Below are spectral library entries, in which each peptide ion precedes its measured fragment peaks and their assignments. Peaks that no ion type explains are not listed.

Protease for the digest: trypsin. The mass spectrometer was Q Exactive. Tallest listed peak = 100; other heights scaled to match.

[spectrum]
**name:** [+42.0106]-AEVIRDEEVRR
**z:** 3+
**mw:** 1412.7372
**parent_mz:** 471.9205
|| M/Z || Relative intensity [%] || Ion ||
|| 175.119 || 100 || y1 ||
|| 215.648 || 88 || y3++ ||
|| 344.690 || 55 || y5++ ||
|| 243.097 || 30 || b2 ||
|| 726.377 || 29 || b6 ||
|| 201.123 || 27 || internal EV-CO ||
|| 528.284 || 27 || y8-NH3++ ||
|| 577.818 || 26 || y9-NH3++ ||
|| 642.340 || 23 || y10-NH3++ ||
|| 280.169 || 17 || y4++ ||
|| 335.685 || 16 || y5-H2O++ ||
|| 342.165 || 15 || b3 ||
|| 984.463 || 14 || b8 ||
|| 956.471 || 13 || a8 ||
|| 185.165 || 13 || internal VI-CO ||
|| 855.419 || 11 || b7 ||
|| 827.426 || 11 || a7 ||
|| 229.117 || 11 || internal EV ||
|| 158.092 || 10 || y1-NH3 ||
|| 413.264 || 10 || y3-NH3 ||
|| 157.109 || 9 || y1-H2O ||
|| 391.224 || 8 || y9+++ ||
|| 402.204 || 8 || y6++ ||
|| 786.375 || 8 || y6-NH3 ||
|| 514.262 || 7 || internal IRDE ||
|| 213.160 || 7 || internal VI ||
How sure: 0.99

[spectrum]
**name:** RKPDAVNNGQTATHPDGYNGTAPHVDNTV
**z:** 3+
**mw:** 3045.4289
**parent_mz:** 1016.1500
|| M/Z || Relative intensity [%] || Ion ||
|| 235.119 || 100 || internal HP ||
|| 781.382 || 92 || y7 ||
|| 497.283 || 88 || b4 ||
|| 207.124 || 73 || internal HP-CO ||
|| 1133.548 || 56 || b22++ ||
|| 745.872 || 48 || b14++ ||
|| 1490.745 || 45 || b14 ||
|| 852.419 || 43 || y8 ||
|| 449.216 || 40 || internal PHVD ||
|| 1335.676 || 38 || b13-H2O ||
|| 1353.692 || 38 || b13 ||
|| 1556.700 || 37 || y15 ||
|| 1010.465 || 32 || parent-NH3+++ ||
|| 1089.000 || 31 || b21-H2O++ ||
|| 851.919 || 29 || b16++ ||
|| 1124.523 || 29 || y11 ||
|| 737.369 || 29 || b14-NH3++ ||
|| 1080.546 || 27 || b10 ||
|| 764.357 || 23 || y7-NH3 ||
|| 684.325 || 22 || y6 ||
|| 736.872 || 20 || b14-H2O++ ||
|| 285.204 || 19 || b2 ||
|| 334.188 || 16 || internal PHV ||
|| 763.365 || 15 || y7-H2O ||
|| 667.390 || 15 || b6 ||
|| 1018.989 || 15 || b19++ ||
|| 1344.613 || 14 || y13 ||
|| 1098.014 || 14 || b21++ ||
|| 1047.990 || 14 || y20++ ||
|| 239.113 || 13 || internal TH ||
|| 1539.670 || 13 || y15-NH3 ||
|| 1252.635 || 13 || b12 ||
|| 136.075 || 9 || immonium Y ||
|| 563.257 || 9 || internal PHVDN ||
|| 668.835 || 8 || b13-NH3++ ||
|| 268.178 || 7 || b2-NH3 ||
How sure: 0.99

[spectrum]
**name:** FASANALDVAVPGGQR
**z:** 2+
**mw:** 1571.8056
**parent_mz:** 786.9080
|| M/Z || Relative intensity [%] || Ion ||
|| 514.273 || 100 || y5 ||
|| 898.466 || 51 || y9 ||
|| 684.382 || 43 || y7 ||
|| 1011.545 || 34 || y10 ||
|| 120.081 || 34 || immonium F ||
|| 783.444 || 33 || y8 ||
|| 613.343 || 26 || y6 ||
|| 300.156 || 23 || internal ALD ||
|| 219.113 || 13 || b2 ||
|| 497.246 || 11 || y5-NH3 ||
|| 273.118 || 10 || internal SAN ||
|| 1196.623 || 10 || y12 ||
|| 191.118 || 9 || a2 ||
|| 474.197 || 8 || b5-NH3 ||
|| 175.120 || 7 || y1 ||
How sure: 0.99

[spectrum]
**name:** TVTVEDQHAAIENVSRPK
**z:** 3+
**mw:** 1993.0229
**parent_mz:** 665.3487
|| M/Z || Relative intensity [%] || Ion ||
|| 173.128 || 100 || a2 ||
|| 201.123 || 27 || b2 ||
|| 129.102 || 22 || y1-H2O ||
|| 245.077 || 19 || internal ED ||
|| 1084.610 || 16 || y10 ||
|| 1013.574 || 16 || y9 ||
|| 829.453 || 12 || y7 ||
|| 942.538 || 9 || y8 ||
|| 700.414 || 9 || y6 ||
|| 897.462 || 7 || y16++ ||
|| 487.298 || 6 || y4 ||
|| 284.160 || 6 || b3-H2O ||
|| 217.082 || 6 || internal ED-CO ||
|| 1221.669 || 5 || y11 ||
|| 147.113 || 4 || y1 ||
|| 611.340 || 4 || y11++ ||
|| 797.403 || 4 || y14++ ||
|| 209.104 || 4 || internal HA ||
|| 302.171 || 4 || b3 ||
|| 244.166 || 4 || y2 ||
|| 229.117 || 4 || internal VE ||
|| 183.113 || 3 || b2-H2O ||
|| 187.108 || 3 || internal VS ||
|| 130.087 || 3 || y1-NH3 ||
|| 788.398 || 3 || y14-H2O++ ||
|| 812.434 || 2 || y7-NH3 ||
|| 510.191 || 2 || internal EDQH ||
|| 244.093 || 2 || internal DQ ||
|| 733.378 || 2 || y13++ isotope ||
|| 996.541 || 2 || y9-NH3 ||
|| 1067.589 || 2 || y10-NH3 ||
|| 888.951 || 2 || y16-NH3++ ||
|| 732.880 || 2 || y13++ ||
How sure: 0.99

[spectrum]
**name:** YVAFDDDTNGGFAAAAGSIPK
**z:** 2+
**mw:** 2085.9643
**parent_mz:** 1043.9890
|| M/Z || Relative intensity [%] || Ion ||
|| 244.165 || 100 || y2 ||
|| 235.144 || 92 || a2 ||
|| 263.140 || 74 || b2 ||
|| 136.076 || 51 || immonium Y ||
|| 334.175 || 41 || b3 ||
|| 120.081 || 27 || immonium F ||
|| 643.376 || 22 || y7 ||
|| 501.301 || 22 || y5 ||
|| 572.337 || 21 || y6 ||
|| 1046.550 || 20 || y12 ||
|| 191.118 || 19 || internal AF-CO ||
|| 226.154 || 19 || y2-H2O ||
|| 219.114 || 11 || internal AF ||
|| 357.248 || 9 || y3 ||
|| 334.139 || 9 || internal AFD ||
|| 714.411 || 8 || y8 ||
|| 1160.604 || 8 || y13 ||
|| 147.113 || 7 || y1 ||
|| 129.102 || 7 || y1-H2O ||
|| 449.163 || 6 || internal AFDD ||
|| 444.279 || 6 || y4 ||
How sure: 0.99